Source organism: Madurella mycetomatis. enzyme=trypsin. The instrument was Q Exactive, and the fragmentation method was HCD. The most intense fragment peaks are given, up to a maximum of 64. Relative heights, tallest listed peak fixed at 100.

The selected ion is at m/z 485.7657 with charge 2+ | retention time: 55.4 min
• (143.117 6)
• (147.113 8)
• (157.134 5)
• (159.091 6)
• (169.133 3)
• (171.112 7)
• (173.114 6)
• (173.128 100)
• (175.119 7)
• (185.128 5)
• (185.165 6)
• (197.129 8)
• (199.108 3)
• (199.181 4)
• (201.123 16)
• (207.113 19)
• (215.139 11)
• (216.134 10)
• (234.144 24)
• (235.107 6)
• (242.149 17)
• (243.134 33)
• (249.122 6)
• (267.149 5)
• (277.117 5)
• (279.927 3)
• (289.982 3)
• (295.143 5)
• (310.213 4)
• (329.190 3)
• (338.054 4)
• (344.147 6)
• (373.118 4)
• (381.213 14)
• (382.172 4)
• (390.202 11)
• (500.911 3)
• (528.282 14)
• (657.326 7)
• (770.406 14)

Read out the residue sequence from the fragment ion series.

The neutral mass calculated from the precursor m/z 485.7657 and charge 2+ is 969.517 Da.

We read the y series from the C-terminus, starting from water plus a proton (19.018):
y1 147.113: +128.095 = K
y2 234.144: +87.031 = S
y3 381.213: +147.069 = F
y4 528.282: +147.069 = F
y5 657.326: +129.044 = E
y6 770.406: +113.080 = L/I
Last y ion to whole peptide (MH+): 200.12 = maybe L/I + S, or T + V; order not shown

What the steps support is <gap 200.12>LEFFSK; they leave the rest open. Any L could be I.

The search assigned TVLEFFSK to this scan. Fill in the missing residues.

TV weighs 200.116, for the gap of 200.12.
Peptide mass: 969.517 Da (calculated).

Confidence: 0.99
Annotation: y1 at 147.113; a2 at 173.128; b2 at 201.123; FS-CO internal at 207.113; LE-CO internal at 215.139; y2-H2O at 216.134; y2 at 234.144; FS internal at 235.107; LE internal at 243.134; EF-CO internal at 249.122; FF-CO internal at 267.149; EF internal at 277.117; FF internal at 295.143; y3 at 381.213; LEF internal at 390.202; y4 at 528.282; y5 at 657.326; y6 at 770.406